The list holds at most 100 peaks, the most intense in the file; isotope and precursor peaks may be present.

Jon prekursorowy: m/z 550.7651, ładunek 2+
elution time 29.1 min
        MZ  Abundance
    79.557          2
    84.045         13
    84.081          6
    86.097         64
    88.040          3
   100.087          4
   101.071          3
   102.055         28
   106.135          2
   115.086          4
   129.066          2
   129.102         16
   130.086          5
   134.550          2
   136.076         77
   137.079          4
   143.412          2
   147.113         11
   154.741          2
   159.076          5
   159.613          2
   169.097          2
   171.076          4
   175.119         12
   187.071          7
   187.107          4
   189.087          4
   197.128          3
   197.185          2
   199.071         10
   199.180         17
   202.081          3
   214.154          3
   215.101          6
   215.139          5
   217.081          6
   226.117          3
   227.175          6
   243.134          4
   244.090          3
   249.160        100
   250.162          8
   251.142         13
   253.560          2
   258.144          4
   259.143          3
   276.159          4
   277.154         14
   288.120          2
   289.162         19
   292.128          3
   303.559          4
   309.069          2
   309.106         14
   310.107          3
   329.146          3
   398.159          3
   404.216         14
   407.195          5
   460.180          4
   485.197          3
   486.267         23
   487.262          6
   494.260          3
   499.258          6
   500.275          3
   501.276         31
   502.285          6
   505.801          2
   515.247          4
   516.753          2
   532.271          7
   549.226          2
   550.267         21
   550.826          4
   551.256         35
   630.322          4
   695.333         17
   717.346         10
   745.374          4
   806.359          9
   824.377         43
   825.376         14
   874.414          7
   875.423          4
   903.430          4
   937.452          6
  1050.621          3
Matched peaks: 147.113 = y1 | 276.159 = y2 | 404.216 = y4 | 532.271 = y5 | 695.333 = y6 | 824.377 = y7 | 937.452 = y8 | 277.154 = b2 | 129.102 = y1-H2O | 130.086 = y1-NH3 | 258.144 = y2-H2O | 515.247 = y5-NH3 | 806.359 = y7-H2O | 259.143 = b2-H2O | 249.160 = a2 | 129.066 = internal GA | 215.139 = internal IE-CO | 243.134 = internal IE | 292.128 = internal YQ | 84.045 = immonium E-H2O | 84.081 = immonium K-NH3 | 86.097 = immonium L/I | 101.071 = immonium Q | 102.055 = immonium E | 136.076 = immonium Y | 137.079 = immonium Y M+1 | 250.162 = a2 M+1 | 825.376 = y7 M+1
Peptide: YIEYQGAEK (prob. 99%)
Modifications: none
Molecular formula: C50H73N11O17
Calculated mass: 1099.5186 Da
Mass error: -2.7 ppm
Bonds covered: 7 of 8
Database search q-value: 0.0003
Observed mass: 1099.516 Da
Stretches of unproven order: G6-A7

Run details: The sample was sourced from Bos taurus. Conditions of this sample: strain: German Holstein; material: kidney cortex and medulla; medium: total mixed ration, 15% crude protein. The proteins had been digested by trypsin. MS/MS acquired on Q Exactive HF.